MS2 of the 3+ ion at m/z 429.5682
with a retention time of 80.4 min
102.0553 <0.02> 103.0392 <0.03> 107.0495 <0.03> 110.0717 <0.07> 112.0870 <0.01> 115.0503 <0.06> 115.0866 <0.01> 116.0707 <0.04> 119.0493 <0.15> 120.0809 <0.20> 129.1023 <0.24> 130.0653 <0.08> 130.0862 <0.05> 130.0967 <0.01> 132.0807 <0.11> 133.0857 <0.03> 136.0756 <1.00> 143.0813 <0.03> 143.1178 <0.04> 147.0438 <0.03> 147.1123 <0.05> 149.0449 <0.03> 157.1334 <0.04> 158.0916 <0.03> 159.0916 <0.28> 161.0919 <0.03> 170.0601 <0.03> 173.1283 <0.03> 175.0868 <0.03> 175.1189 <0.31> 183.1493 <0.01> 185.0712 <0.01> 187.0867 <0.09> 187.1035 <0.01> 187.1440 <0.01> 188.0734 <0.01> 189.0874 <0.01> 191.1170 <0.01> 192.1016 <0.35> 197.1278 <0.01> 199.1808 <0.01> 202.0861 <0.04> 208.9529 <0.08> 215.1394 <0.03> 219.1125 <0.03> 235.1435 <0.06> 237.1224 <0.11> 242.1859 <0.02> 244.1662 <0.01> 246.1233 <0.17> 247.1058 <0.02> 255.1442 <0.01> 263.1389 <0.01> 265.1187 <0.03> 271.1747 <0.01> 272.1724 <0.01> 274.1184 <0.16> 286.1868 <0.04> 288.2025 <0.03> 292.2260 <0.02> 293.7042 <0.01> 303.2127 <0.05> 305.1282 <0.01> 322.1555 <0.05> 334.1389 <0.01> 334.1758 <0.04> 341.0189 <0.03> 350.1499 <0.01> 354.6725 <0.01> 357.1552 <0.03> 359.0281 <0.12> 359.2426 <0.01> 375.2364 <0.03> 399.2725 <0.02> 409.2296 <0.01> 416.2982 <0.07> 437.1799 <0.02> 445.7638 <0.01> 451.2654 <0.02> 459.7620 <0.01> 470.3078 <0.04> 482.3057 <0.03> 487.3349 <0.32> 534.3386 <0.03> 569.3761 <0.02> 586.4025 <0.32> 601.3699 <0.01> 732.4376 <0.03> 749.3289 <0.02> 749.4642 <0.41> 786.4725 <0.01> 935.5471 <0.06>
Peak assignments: Imm-R-NH3 112.0870, Imm-Y 136.0756, y1-NH3 158.0916, Imm-W 159.0916, int(TS-CO) 161.0919, y1 175.1189, int(TS) 189.0874, int(YV-CO) 235.1435, a2 237.1224, int(LK) 242.1859, int(SW-CO) 246.1233, b2-H2O 247.1058, int(YV) 263.1389, b2 265.1187, int(SW) 274.1184, y2-NH3 286.1868, y5²⁺ 293.7042, y2 303.2127, int(WY-CO) 322.1555, b3-H2O 334.1389, int(YVA) 334.1758, int(WY) 350.1499, y6²⁺ 375.2364, y3-NH3 399.2725, y3 416.2982, int(SWY) 437.1799, y7-NH3²⁺ 459.7620, y4-NH3 470.3078, y4 487.3349, y5-NH3 569.3761, y5 586.4025, y6-NH3 732.4376, y6 749.4642, y7 935.5471
Plausible peptides:
#1 YTSWYVALKR | high, 99%
Modified residues: none | Elemental formula: C62H91N15O15 | Precursor mass error: +0.7 ppm | Cleavages seen: 8 of 9 | Taxon: Homo sapiens | Observed mass: 1285.683 Da | Order taken from the database: Y1-T2

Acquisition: The analysed material came from Homo sapiens. Sample details: material: fibroblast cells; treatment: interleukin 1-beta; extract: nuclear protein fraction; method: data-dependent LC-MS/MS, Q Exactive, label-free. Proteins were cut into peptides with trypsin. Fragmentation | HCD.